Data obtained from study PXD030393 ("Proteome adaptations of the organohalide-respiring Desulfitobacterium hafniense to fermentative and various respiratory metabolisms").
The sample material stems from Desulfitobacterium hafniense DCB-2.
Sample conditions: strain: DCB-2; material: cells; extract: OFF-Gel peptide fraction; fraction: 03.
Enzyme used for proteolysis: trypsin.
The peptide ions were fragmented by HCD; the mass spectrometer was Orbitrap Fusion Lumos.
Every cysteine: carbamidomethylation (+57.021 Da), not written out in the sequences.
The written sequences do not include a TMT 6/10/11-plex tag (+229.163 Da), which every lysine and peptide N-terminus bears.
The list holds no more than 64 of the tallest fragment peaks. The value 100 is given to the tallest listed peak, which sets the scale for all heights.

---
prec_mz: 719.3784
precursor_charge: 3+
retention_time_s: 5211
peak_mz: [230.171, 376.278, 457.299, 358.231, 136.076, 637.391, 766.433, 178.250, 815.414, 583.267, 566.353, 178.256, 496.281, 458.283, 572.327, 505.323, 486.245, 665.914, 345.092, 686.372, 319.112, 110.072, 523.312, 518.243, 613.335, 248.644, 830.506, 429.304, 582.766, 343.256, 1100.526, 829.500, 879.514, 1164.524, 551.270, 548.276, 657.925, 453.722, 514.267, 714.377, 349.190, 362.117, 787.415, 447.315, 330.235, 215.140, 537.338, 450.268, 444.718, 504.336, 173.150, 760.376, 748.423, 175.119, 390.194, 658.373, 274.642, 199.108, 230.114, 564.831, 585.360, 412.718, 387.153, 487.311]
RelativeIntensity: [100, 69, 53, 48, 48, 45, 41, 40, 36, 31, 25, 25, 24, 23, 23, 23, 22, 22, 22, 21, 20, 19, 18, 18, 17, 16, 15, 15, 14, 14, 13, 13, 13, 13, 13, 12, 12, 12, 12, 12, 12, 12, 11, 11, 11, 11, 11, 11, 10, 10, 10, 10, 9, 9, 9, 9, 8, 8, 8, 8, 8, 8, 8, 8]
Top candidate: M[+15.9949]HYTQEEILEAW[+3.9949]K
Confidence: fairly confident
Formula: C91[13C]8H152N20[15N]2O29S; Mass error: +5.0 ppm; Intensity explained: 41%; Cleavages seen: 9 of 12; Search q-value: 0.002; Protein match: Sigma54 specific transcriptional regulator, Fis family (Dhaf_1014, B8FYI7); Species: Desulfitobacterium hafniense; Order not shown by the fragments: M1-H2, Y3-Q5
Peak identities: [(110.072, "immonium H"), (136.076, "immonium Y"), (230.171, "cleaved tag"), (376.278, "y1"), (387.153, "QEE internal"), (444.718, "b5-H2O^2"), (450.268, "b2-CH4SO"), (453.722, "b5^2"), (514.267, "b2"), (518.243, "b6^2"), (566.353, "y2"), (582.766, "b7^2"), (613.335, "b3-CH4SO"), (637.391, "y3"), (714.377, "b4-CH4SO"), (748.423, "y4-H2O"), (760.376, "b10^2"), (766.433, "y4"), (879.514, "y5"), (1100.526, "b7-CH4SO"), (1164.524, "b7")]